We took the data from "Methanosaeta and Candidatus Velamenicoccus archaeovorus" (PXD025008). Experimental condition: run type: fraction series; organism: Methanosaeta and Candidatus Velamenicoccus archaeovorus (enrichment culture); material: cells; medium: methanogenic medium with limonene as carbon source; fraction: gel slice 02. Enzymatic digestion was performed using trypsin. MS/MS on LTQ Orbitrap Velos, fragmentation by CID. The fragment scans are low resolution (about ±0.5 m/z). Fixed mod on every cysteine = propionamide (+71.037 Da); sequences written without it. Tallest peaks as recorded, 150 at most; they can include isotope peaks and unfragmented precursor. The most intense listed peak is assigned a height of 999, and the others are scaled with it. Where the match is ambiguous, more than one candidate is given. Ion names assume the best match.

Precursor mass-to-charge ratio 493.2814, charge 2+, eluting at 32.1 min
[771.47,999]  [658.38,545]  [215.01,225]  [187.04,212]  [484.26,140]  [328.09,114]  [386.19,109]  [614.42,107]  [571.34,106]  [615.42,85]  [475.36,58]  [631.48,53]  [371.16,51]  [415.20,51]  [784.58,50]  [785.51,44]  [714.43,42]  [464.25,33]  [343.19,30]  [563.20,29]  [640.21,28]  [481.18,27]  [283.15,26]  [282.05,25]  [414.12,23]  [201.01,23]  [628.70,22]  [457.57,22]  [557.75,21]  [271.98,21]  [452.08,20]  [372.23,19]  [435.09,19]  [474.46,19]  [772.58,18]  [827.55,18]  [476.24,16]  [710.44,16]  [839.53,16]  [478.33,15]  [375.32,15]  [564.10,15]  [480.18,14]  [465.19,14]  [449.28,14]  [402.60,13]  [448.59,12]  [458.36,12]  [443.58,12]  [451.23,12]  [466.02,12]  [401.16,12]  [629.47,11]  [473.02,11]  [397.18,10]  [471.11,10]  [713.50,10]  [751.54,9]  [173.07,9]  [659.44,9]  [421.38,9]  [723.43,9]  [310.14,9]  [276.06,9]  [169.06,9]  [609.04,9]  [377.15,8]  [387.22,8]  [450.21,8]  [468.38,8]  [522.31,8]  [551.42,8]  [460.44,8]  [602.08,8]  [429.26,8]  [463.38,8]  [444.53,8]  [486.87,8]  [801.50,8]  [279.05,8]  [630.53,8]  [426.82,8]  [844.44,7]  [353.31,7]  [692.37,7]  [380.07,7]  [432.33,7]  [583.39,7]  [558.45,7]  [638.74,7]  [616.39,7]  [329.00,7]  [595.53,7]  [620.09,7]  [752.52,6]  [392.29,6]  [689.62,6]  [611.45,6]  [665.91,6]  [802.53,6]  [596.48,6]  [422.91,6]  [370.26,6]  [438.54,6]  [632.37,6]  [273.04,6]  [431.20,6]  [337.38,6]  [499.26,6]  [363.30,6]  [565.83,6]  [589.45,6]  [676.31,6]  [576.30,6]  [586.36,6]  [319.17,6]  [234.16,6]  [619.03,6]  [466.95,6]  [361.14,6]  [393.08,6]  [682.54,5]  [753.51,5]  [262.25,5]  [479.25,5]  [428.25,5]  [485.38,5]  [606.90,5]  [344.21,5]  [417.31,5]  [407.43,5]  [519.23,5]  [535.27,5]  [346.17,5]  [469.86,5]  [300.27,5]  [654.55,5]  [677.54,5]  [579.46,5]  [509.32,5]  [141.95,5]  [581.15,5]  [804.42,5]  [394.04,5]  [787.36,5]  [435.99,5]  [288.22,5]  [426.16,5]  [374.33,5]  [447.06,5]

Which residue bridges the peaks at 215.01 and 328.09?
gap=113.08; residue=leucine or isoleucine (L/I); residue mass=113.08

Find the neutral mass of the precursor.
984.548 Da, the result of (m/z minus 1.00728) times 2.

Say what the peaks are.
y5: 571.34
y6 +S: 658.38
y7 +I: 771.47
y7^2+: 386.19
b2 +DV: 215.01
b3 +I: 328.09
b4 +S: 415.20
a2: 187.04
y6 isotope: 659.44
y7 isotope: 772.58

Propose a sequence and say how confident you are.
  DVISPVVEK (99%)

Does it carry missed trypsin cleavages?
It has none.

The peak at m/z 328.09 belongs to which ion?
m/z 328.09 is due to b3, that is, the first 3 residues (DVI), charge 1+.

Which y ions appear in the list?
y5, y6 and y7.

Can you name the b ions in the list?
b2, b3 and b4.